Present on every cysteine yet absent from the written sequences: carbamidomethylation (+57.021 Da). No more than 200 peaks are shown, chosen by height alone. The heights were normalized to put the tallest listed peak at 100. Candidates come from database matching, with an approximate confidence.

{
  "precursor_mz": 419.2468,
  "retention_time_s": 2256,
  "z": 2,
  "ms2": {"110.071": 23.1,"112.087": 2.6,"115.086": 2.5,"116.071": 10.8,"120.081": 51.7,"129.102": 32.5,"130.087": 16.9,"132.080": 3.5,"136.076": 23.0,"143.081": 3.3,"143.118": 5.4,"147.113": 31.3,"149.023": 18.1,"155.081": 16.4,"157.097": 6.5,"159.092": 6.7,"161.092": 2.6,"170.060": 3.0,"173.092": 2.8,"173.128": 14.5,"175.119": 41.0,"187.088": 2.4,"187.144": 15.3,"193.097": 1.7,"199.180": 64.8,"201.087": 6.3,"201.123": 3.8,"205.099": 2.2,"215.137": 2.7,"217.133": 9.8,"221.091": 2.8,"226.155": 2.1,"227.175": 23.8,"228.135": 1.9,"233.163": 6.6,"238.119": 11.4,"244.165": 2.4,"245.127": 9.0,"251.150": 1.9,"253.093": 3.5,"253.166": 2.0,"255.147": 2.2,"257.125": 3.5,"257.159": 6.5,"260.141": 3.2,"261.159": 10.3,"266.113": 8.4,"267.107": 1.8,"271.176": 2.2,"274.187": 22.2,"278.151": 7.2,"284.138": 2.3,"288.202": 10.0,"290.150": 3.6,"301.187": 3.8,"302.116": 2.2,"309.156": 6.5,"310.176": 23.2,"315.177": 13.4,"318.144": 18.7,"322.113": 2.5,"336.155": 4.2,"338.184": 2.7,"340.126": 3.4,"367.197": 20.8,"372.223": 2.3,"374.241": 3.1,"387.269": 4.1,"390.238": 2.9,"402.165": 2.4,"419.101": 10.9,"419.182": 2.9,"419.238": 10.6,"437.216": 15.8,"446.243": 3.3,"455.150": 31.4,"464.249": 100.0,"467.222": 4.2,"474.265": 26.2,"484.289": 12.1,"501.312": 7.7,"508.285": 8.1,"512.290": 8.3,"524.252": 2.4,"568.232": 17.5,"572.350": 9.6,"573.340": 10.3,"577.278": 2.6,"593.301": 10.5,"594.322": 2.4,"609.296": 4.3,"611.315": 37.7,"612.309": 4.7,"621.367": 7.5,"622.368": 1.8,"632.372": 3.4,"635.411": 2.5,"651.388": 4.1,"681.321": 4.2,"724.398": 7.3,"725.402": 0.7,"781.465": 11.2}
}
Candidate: LLFPGYK
Probability: 0.99
Precursor mass error: -0.7 ppm; Explained intensity: 42%; Bonds covered: 6 of 6; Measured neutral mass: 836.479 Da; Order taken from the database: none
Assigned peaks:
m/z 147.113: y1 +K
m/z 310.176: y2 +Y
m/z 367.197: y3 +G
m/z 464.249: y4 +P
m/z 611.315: y5 +F
m/z 724.398: y6 +L
m/z 227.175: b2 +LL
m/z 374.241: b3 +F
m/z 129.102: y1-18
m/z 130.087: y1-17
m/z 199.180: a2
m/z 318.144: PGY internal
m/z 120.081: imm. F
m/z 136.076: imm. Y
m/z 725.402: y6+i
Probable second peptide in the scan: DSHDLLVAEVR (3+, m/z 418.55): y1 175.119, y2 274.187, b3 340.126, b4 455.150, y4 474.265, b5 568.232, b6 681.321

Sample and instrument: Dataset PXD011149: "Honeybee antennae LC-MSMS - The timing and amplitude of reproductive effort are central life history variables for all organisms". This one is from Apis mellifera. The digest was prepared with trypsin. Instrument = Q Exactive.